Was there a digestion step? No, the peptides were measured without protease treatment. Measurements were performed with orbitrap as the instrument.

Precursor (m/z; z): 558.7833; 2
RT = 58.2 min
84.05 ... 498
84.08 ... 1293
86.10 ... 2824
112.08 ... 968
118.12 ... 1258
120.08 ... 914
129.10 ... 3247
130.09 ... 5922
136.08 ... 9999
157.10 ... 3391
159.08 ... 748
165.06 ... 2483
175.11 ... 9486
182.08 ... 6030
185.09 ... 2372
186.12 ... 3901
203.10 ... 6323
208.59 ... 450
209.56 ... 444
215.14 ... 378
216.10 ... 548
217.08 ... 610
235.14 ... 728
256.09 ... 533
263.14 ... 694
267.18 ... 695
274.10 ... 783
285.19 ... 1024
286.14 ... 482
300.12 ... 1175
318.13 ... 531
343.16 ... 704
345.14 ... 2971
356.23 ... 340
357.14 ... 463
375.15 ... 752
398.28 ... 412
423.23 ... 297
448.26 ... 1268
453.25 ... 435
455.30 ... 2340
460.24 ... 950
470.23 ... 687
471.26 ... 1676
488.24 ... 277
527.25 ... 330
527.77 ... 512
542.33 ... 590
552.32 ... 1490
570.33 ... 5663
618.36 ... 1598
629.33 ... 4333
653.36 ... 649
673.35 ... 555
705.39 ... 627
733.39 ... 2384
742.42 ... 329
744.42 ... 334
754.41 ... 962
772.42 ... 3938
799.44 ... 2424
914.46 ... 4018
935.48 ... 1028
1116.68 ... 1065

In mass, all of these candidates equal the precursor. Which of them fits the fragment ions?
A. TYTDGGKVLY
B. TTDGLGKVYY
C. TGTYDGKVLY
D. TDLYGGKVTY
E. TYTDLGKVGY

Option B: TTDGLGKVYY. Number of matched b and y ions: 2 for A, 13 for B, 3 for C, 3 for D and 2 for E.

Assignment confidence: 99%
Explained peaks: 84.08 imm(K-NH3) | 86.10 imm(L/I) | 136.08 imm(Y) | 175.11 a2 | 182.08 y1 | 185.09 b2-H2O | 186.12 internal GK | 203.10 b2 | 217.08 internal TD | 235.14 internal VY-CO | 256.09 internal TDG-H2O | 263.14 internal VY | 274.10 internal TDG | 285.19 internal GKV | 286.14 internal DGL | 300.12 b3-H2O | 318.13 b3 | 343.16 internal DGLG | 345.14 y2 | 356.23 internal GLGK | 357.14 b4-H2O | 375.15 b4 | 398.28 internal LGKV | 448.26 internal GKVY | 460.24 a5 | 470.23 b5-H2O | 488.24 b5 | 527.25 b6-H2O | 629.33 y5 | 673.35 b7 | 742.42 y6 | 744.42 a8 | 754.41 b8-H2O | 772.42 b8 | 799.44 y7 | 914.46 y8 | 935.48 b9